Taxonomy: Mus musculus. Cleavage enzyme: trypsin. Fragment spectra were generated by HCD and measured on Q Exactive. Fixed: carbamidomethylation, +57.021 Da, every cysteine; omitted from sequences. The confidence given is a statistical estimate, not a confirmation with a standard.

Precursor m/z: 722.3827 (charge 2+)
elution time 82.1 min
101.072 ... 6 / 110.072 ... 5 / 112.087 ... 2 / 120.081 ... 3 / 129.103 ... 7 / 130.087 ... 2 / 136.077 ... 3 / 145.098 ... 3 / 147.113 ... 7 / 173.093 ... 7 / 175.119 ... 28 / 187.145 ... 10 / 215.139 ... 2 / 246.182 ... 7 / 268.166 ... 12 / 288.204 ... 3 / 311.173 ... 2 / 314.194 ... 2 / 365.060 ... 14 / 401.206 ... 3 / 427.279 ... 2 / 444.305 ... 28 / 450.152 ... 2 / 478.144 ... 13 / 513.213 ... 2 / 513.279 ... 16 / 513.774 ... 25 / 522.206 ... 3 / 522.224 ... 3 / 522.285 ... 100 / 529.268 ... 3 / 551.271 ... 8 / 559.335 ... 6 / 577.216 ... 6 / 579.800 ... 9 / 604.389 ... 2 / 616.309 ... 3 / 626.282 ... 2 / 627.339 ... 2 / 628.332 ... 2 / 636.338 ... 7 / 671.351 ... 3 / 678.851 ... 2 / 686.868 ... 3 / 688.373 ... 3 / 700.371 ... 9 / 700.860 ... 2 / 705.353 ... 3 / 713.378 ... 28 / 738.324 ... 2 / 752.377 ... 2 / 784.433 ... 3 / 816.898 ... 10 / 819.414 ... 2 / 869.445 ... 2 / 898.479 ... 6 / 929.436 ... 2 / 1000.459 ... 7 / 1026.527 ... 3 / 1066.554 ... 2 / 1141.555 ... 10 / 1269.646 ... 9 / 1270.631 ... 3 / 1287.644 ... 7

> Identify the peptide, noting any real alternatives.
ATIDQNLEDLRR, confident, 99%

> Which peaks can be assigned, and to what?
101.072 (Q immonium); 112.087 (R-NH3 immonium); 145.098 (a2); 173.093 (b2); 175.119 (y1); 187.145 (int TI-CO); 215.139 (int TI); 268.166 (b3-H2O); 314.194 (y2-NH3); 401.206 (b4); 427.279 (y3-NH3); 444.305 (y3); 513.279 (y8-H2O++); 513.774 (y8-NH3++); 522.285 (y8++); 529.268 (b5); 559.335 (y4); 579.800 (y9++); 626.282 (b6-NH3); 627.339 (y10-H2O++); 636.338 (y10++); 671.351 (y5-NH3); 686.868 (y11++); 688.373 (y5); 713.378 (parent-H2O++); 784.433 (y6-NH3); 898.479 (y7-NH3); 1000.459 (b9); 1026.527 (y8-NH3); 1141.555 (y9-NH3); 1269.646 (b11)

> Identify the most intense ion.
Identity of m/z 522.285: y8++ - the last 8 residues (QNLEDLRR), charge 2+.

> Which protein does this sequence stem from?
Apolipoprotein A-IV (Apoa4, P06728), residues 210 to 221.